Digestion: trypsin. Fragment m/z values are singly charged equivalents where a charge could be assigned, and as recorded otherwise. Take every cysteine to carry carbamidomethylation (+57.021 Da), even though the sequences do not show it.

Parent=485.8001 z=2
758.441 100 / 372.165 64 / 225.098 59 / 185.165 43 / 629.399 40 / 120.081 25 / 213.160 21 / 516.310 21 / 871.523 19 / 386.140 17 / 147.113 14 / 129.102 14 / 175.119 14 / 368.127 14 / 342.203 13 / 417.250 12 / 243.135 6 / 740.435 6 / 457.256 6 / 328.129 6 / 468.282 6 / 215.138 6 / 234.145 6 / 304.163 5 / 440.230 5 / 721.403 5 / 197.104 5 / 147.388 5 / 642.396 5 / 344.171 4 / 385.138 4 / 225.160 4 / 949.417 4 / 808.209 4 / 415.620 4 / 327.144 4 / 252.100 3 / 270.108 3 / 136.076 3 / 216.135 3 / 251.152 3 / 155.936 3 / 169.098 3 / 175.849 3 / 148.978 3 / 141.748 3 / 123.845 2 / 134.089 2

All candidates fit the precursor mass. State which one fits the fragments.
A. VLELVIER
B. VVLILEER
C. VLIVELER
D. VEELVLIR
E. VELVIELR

Option A. Count the b and y ions that match: 9 for A, 3 for B, 6 for C, 2 for D and 5 for E.

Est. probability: 99%
Labelled peaks: y1 175.119 | a2 185.165 | b2 213.160 | int(LE-CO) 215.138 | int(LE) 243.135 | y2 304.163 | b3 342.203 | y3 417.250 | y4 516.310 | y5 629.399 | y6-H2O 740.435 | y6 758.441 | y7 871.523